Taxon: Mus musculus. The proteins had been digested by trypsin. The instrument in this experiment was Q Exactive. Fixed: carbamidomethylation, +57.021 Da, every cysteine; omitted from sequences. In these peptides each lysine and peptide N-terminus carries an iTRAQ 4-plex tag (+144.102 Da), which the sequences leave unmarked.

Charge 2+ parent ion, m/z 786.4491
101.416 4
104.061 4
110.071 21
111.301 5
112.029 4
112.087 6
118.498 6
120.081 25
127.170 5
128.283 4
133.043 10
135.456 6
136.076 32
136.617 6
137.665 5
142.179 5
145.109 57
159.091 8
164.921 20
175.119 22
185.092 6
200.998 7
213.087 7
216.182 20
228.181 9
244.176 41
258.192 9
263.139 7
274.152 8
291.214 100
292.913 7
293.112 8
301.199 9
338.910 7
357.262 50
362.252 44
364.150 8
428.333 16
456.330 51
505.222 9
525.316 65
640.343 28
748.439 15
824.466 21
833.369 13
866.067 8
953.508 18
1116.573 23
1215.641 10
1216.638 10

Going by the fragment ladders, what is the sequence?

Neutral precursor mass: 1570.884 Da, from m/z 786.4491 at charge 2+.

With water plus a proton (19.018) as the starting point, the y ladder from the C-terminus reads:
y1 291.214: +272.196 = K(+144.10)
y2 362.252: +71.038 = A
y3 525.316: +163.064 = Y
y4 640.343: +115.027 = D
y6 824.466: +184.123 = a gap that fits A + L/I (order open)
y7 953.508: +129.042 = E
y8 1116.573: +163.065 = Y
y9 1215.641: +99.068 = V
Beyond the last y ion, up to the whole peptide (MH+): 356.25 = a gap that fits L/I + V, after taking off the terminal +144.10 (order open)

b series read N-terminus first; origin at a proton (1.007):
b1 244.176: +243.169 = V with the terminal +144.10
b2 357.262: +113.086 = L/I
b3 456.330: +99.068 = V
b5 748.439: +292.109 = a gap that fits E + Y (order open)

The steps fix VLVYE[gap 184.123]DYAK, where a mass stands for residues that they leave open. Read L as L or I.

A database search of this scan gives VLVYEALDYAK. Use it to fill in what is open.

184.123 = AL (calculated 184.121)
Total: 1570.885 Da calculated, 1570.884 Da from the precursor.

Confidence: secure
Ion assignments: 291.214 = y1 | 362.252 = y2 | 525.316 = y3 | 640.343 = y4 | 824.466 = y6 | 953.508 = y7 | 1116.573 = y8 | 1215.641 = y9 | 244.176 = b1 | 357.262 = b2 | 456.330 = b3 | 748.439 = b5 | 216.182 = a1 | 428.333 = a3 | 263.139 = int VY | 293.112 = int YE | 364.150 = int YEA | 136.076 = imm. Y | 145.109 = cleaved tag | 1216.638 = y9 isotope